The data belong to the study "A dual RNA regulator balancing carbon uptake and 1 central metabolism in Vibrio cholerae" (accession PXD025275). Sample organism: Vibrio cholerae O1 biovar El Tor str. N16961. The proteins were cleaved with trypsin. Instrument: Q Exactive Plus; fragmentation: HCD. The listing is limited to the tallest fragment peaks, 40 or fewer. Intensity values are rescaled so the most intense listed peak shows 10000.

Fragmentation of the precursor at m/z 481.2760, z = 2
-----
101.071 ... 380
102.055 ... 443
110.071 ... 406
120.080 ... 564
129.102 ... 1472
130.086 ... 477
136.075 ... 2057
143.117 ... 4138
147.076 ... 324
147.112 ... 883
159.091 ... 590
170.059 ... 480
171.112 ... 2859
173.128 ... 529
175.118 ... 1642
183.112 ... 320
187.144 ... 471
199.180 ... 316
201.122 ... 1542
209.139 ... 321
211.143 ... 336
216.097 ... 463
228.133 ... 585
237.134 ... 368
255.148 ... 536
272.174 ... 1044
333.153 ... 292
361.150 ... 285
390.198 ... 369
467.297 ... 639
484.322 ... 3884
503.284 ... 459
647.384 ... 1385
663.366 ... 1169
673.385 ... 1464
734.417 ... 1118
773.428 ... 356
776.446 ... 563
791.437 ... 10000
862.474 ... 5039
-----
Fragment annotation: 136.075: immonium Y; 143.117: a_2; 171.112: b_2; 175.118: y_1; 211.143: internal PL; 216.097: internal AGS; 228.133: b_3; 467.297: y_4-NH3; 484.322: y_4; 647.384: y_5; 734.417: y_6; 773.428: y_7-H2O; 791.437: y_7; 862.474: y_8
Peptide call: VAGSYPLVR
How sure: 99%
Error: -1.9 ppm | Intensity explained: 68% | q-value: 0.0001 | Protein match: Methionine import ATP-binding protein MetN (metN, Q9KTJ5) | Species: Vibrio cholerae | Neutral mass: 960.537 Da | Order not shown by the fragments: P6-V8